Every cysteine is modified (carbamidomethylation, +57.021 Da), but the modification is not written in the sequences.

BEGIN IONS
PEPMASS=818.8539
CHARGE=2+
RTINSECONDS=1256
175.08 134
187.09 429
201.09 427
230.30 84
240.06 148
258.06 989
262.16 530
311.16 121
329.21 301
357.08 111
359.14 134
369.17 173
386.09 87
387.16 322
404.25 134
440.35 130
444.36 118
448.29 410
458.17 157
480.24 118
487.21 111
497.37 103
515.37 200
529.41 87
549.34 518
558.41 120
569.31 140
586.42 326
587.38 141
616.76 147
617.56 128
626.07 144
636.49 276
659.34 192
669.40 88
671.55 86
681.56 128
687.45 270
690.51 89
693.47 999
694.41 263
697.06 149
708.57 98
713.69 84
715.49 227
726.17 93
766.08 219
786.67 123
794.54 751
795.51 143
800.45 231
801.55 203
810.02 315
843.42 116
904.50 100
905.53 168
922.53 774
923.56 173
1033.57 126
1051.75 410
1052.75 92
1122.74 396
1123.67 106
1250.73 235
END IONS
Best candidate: DAAEQAEQTGSTGESR (very high)
Modified residues: none
Elemental formula: C62H101N21O31
Precursor mass error: -2.4 ppm
Bond coverage: 13 of 15
From protein: DUF2865 domain-containing protein (KEC54_27105, A0AAX3WGM4)
Position in protein: 331-346
Protein's organism: Methylorubrum extorquens
Order not fixed by the main ion series: D1-A2, G13-E14
Ions assigned: 175.08 -> y1, 187.09 -> b2, 230.30 -> a3, 258.06 -> b3, 262.16 -> y2, 369.17 -> b4-H2O, 387.16 -> b4, 448.29 -> y4, 497.37 -> b5-H2O, 515.37 -> b5, 549.34 -> y5, 558.41 -> a6, 569.31 -> b6-NH3, 586.42 -> b6, 587.38 -> b6+i, 626.07 -> y12^2, 636.49 -> y6, 687.45 -> a7, 690.51 -> y13^2, 693.47 -> y7, 694.41 -> y7+i, 715.49 -> b7, 726.17 -> y14^2, 794.54 -> y8, 795.51 -> y8+i, 810.02 -> precursor-H2O^2, 843.42 -> b8, 904.50 -> y9-H2O, 905.53 -> y9-NH3, 922.53 -> y9, 923.56 -> y9+i, 1033.57 -> y10-H2O, 1051.75 -> y10, 1052.75 -> y10+i, 1122.74 -> y11, 1123.67 -> y11+i, 1250.73 -> y12

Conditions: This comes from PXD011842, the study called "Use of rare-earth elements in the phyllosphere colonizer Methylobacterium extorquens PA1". Source species: Methylorubrum extorquens PA1. Digestion: trypsin. The instrument in this experiment was Orbitrap Fusion; ions were fragmented by HCD. MS2 resolution: low (0.5 m/z tolerance).